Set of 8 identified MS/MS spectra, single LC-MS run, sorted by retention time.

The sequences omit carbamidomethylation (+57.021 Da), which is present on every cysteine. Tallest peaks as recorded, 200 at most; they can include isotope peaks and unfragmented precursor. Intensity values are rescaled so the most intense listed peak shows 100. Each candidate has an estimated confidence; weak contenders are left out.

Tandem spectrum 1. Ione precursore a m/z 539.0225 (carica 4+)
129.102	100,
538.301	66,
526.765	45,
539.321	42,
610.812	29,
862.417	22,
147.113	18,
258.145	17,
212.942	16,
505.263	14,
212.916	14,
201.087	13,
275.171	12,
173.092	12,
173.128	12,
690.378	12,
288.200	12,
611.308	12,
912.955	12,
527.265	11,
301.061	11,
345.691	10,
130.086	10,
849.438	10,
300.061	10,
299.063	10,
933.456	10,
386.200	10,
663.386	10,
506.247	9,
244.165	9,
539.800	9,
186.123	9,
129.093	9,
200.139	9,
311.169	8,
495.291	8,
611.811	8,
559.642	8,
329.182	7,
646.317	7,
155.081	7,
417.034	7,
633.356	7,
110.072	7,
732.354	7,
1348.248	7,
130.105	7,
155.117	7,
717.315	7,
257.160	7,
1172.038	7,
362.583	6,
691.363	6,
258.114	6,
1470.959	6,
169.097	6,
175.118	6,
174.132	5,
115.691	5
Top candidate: KAEGGGGGGRPGAPAAGDGKTEQK
Estimated confidence: highly likely
Marked peaks: 147.11 [y1+ +K]; 275.17 [y2+ +Q]; 505.26 [y4+ +TE]; 633.36 [y5+ +K]; 690.38 [y6+ +G]; 345.69 [y6++]; 862.42 [y8+ +GD]; 933.46 [y9+ +A]; 912.96 [y21++]; 200.14 [b2+ +KA]; 329.18 [b3+ +E]; 386.20 [b4+ +G]; 526.77 [b13++]; 610.81 [b15++ +PA]; 732.35 [b18++ +AGD]; 129.10 [y1-H2O+]; 130.09 [y1-NH3+]; 257.16 [y2-H2O+]; 258.15 [y2-NH3+]; 311.17 [b3-H2O+]; 155.08 [internal PG]; 169.10 [internal AP]; 173.09 [internal AE-CO]; 186.12 [internal GK]; 201.09 [internal AE]; 130.11 [y1-H2O+ isotope]; 527.27 [b13++ isotope]; 611.31 [b15++ isotope]; 611.81 [b15++ 2nd isotope]

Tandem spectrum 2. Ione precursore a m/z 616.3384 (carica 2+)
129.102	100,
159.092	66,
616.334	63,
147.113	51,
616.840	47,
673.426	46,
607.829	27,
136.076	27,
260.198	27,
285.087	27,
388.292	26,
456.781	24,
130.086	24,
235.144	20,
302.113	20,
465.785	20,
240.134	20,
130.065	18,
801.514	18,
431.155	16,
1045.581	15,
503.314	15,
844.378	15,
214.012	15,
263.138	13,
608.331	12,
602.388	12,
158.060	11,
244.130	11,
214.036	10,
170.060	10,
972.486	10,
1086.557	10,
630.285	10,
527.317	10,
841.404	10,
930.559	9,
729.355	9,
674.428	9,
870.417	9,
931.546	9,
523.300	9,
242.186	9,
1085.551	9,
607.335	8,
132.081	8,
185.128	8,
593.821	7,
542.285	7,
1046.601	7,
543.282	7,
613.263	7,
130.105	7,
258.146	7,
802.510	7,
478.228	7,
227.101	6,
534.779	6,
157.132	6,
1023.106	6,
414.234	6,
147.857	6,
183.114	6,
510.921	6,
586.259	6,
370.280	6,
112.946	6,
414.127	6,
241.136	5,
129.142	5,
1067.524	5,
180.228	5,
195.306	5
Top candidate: WDEKAVDKLK
Estimated confidence: almost certain
Marked peaks: 147.11 [y1+ +K]; 260.20 [y2+ +L]; 388.29 [y3+ +K]; 503.31 [y4+ +D]; 602.39 [y5+ +V]; 673.43 [y6+ +A]; 801.51 [y7+ +K]; 930.56 [y8+ +E]; 465.79 [y8++]; 1045.58 [y9+ +D]; 523.30 [y9++]; 302.11 [b2+ +WD]; 431.16 [b3+ +E]; 630.29 [b5+ +KA]; 729.36 [b6+ +V]; 844.38 [b7+ +D]; 972.49 [b8+ +K]; 1085.55 [b9+ +L]; 129.10 [y1-H2O+]; 130.09 [y1-NH3+]; 242.19 [y2-H2O+]; 370.28 [y3-H2O+]; 456.78 [y8-H2O++]; 613.26 [b5-NH3+]; 478.23 [b8-NH3++]; 534.78 [b9-NH3++]; 607.34 [prec-H2O++]; 607.83 [prec-NH3++]; 616.33 [prec++]; 240.13 [internal EK-H2O]; 244.13 [internal DK]; 258.15 [internal EK]; 414.23 [internal KAVD]; 159.09 [imm W]; 241.14 [internal EK-H2O isotope]; 608.33 [prec-NH3++ isotope]; 616.84 [prec++ isotope]; 674.43 [y6+ isotope]; 802.51 [y7+ isotope]; 1086.56 [b9+ isotope]

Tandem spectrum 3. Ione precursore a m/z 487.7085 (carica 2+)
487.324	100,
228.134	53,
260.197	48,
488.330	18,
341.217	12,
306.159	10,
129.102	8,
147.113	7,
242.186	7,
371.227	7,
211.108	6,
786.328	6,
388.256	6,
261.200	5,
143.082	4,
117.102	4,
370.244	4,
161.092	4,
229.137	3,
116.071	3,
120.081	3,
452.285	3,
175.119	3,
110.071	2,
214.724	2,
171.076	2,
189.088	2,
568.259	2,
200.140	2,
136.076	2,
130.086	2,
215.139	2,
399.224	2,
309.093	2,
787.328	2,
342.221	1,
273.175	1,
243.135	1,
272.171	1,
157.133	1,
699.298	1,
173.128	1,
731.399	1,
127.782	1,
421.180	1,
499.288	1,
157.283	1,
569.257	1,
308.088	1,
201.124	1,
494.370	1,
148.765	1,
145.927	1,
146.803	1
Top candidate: STSMFDMR
Estimated confidence: highly likely
Marked peaks: 175.12 [y1+ +R]; 306.16 [y2+ +M]; 421.18 [y3+ +D]; 568.26 [y4+ +F]; 699.30 [y5+ +M]; 786.33 [y6+ +S]; 189.09 [b2+ +ST]; 171.08 [b2-H2O+]; 161.09 [a2+]; 120.08 [imm F]; 569.26 [y4+ isotope]; 787.33 [y6+ isotope]

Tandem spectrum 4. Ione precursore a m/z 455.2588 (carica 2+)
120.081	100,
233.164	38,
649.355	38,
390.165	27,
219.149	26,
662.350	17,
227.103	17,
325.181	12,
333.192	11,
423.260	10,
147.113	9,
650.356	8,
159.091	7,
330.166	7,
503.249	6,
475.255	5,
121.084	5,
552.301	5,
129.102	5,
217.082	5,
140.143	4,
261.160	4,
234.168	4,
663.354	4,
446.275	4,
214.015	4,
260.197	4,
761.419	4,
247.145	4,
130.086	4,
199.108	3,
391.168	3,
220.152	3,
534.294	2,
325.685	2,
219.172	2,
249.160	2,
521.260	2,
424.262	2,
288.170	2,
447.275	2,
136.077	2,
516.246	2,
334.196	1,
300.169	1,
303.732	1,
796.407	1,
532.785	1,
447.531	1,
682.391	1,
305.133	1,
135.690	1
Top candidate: LFPEYLK
Estimated confidence: almost certain
Marked peaks: 147.11 [y1+ +K]; 260.20 [y2+ +L]; 423.26 [y3+ +Y]; 552.30 [y4+ +E]; 649.36 [y5+ +P]; 325.18 [y5++]; 261.16 [b2+ +LF]; 129.10 [y1-H2O+]; 130.09 [y1-NH3+]; 534.29 [y4-H2O+]; 233.16 [a2+]; 199.11 [internal PE-CO]; 227.10 [internal PE]; 390.17 [internal PEY]; 503.25 [internal PEYL]; 120.08 [imm F]; 136.08 [imm Y]; 121.08 [imm F isotope]; 234.17 [a2+ isotope]; 325.69 [y5++ isotope]; 391.17 [internal PEY isotope]; 424.26 [y3+ isotope]; 650.36 [y5+ isotope]

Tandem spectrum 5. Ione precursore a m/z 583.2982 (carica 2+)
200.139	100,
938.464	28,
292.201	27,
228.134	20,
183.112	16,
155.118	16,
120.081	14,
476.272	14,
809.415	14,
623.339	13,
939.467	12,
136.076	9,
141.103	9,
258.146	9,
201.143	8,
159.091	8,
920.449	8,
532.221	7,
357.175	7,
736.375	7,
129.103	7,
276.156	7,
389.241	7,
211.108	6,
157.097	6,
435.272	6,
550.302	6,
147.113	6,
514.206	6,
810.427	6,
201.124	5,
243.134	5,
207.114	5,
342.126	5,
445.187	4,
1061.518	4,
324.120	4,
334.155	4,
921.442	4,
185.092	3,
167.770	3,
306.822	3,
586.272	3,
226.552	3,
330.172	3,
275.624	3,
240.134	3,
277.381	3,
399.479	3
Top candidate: NIEWFSIEK
Estimated confidence: almost certain
Marked peaks: 147.11 [y1+ +K]; 276.16 [y2+ +E]; 389.24 [y3+ +I]; 476.27 [y4+ +S]; 623.34 [y5+ +F]; 809.42 [y6+ +W]; 938.46 [y7+ +E]; 228.13 [b2+ +NI]; 357.18 [b3+ +E]; 129.10 [y1-H2O+]; 258.15 [y2-H2O+]; 920.45 [y7-H2O+]; 921.44 [y7-NH3+]; 211.11 [b2-NH3+]; 200.14 [a2+]; 183.11 [internal SI-H2O]; 201.12 [internal SI]; 243.13 [internal IE]; 334.16 [internal WF]; 120.08 [imm F]; 159.09 [imm W]; 201.14 [a2+ isotope]; 939.47 [y7+ isotope]

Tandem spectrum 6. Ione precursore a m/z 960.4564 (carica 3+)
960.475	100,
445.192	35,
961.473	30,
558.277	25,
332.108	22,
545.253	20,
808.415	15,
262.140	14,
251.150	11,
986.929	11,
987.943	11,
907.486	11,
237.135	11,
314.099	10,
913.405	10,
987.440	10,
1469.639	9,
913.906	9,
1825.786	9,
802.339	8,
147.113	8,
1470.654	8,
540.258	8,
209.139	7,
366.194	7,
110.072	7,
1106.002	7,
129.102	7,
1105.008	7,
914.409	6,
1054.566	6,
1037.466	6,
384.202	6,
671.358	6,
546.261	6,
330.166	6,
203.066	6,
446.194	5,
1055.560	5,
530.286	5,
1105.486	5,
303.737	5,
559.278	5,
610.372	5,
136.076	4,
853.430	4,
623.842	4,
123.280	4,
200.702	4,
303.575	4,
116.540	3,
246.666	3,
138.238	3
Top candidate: DSELLIHVFPCVPERPGMPCPGEDK
Estimated confidence: almost certain
Marked peaks: 147.11 [y1+ +K]; 262.14 [y2+ +D]; 545.25 [y5+ +PGE]; 802.34 [y7+ +PC]; 1469.64 [y13+]; 1825.79 [y16+ +PCV]; 913.41 [y16++]; 986.93 [y17++ +F]; 1105.01 [y19++ +HV]; 203.07 [b2+ +DS]; 332.11 [b3+ +E]; 445.19 [b4+ +L]; 558.28 [b5+ +L]; 671.36 [b6+ +I]; 808.42 [b7+ +H]; 907.49 [b8+ +V]; 1054.57 [b9+ +F]; 129.10 [y1-H2O+]; 314.10 [b3-H2O+]; 540.26 [b5-H2O+]; 209.14 [internal HV-CO]; 237.14 [internal HV]; 251.15 [internal IH]; 330.17 [internal SEL]; 384.20 [internal HVF]; 110.07 [imm H]; 446.19 [b4+ isotope]; 546.26 [y5+ isotope]; 559.28 [b5+ isotope]; 913.91 [y16++ isotope]; 914.41 [y16++ 2nd isotope]; 1055.56 [b9+ isotope]; 1470.65 [y13+ isotope]

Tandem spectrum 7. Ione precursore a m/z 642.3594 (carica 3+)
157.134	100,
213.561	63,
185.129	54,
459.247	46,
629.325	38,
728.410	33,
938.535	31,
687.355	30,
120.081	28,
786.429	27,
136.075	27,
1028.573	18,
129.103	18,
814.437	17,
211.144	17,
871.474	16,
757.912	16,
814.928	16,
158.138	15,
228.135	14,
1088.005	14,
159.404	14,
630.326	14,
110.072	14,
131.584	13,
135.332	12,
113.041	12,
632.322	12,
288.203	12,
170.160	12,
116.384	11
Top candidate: AILNGIDSINKVLDHFR
Estimated confidence: highly likely
Marked peaks: 459.25 [y3+ +HFR]; 687.36 [y5+ +LD]; 786.43 [y6+ +V]; 1028.57 [y8+ +NK]; 814.44 [y14++]; 185.13 [b2+ +AI]; 157.13 [a2+]; 228.14 [internal LN]; 110.07 [imm H]; 120.08 [imm F]; 158.14 [a2+ isotope]

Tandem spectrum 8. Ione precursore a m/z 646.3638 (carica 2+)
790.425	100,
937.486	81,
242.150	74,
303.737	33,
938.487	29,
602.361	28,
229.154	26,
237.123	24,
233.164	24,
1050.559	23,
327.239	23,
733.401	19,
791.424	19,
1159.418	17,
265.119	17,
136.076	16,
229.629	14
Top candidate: AGLLFGMGLSGIR
Estimated confidence: highly likely
Marked peaks: 602.36 [y6+]; 733.40 [y7+ +M]; 790.43 [y8+ +G]; 937.49 [y9+ +F]; 1050.56 [y10+ +L]; 242.15 [b3+ +AGL]; 791.42 [y8+ isotope]; 938.49 [y9+ isotope]

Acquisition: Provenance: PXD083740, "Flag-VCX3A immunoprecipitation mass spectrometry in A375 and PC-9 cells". Sample species: Homo sapiens. The study identifies proteins associated with VCX3A in the nuclei of A375 melanoma and PC-9 lung adenocarcinoma cells. Cells carrying a doxycycline-inducible 3xFlag-VCX3A construct were grown with or without doxycycline, and the uninduced samples served as matched anti-Flag immunoprecipitation controls. Recorded for this sample: material: nuclear extract; genotype: doxycycline-inducible 3xFlag-VCX3A; extract: anti-Flag immunoprecipitate. Digest: trypsin. Spectra from Q Exactive HF, fragmentation method HCD.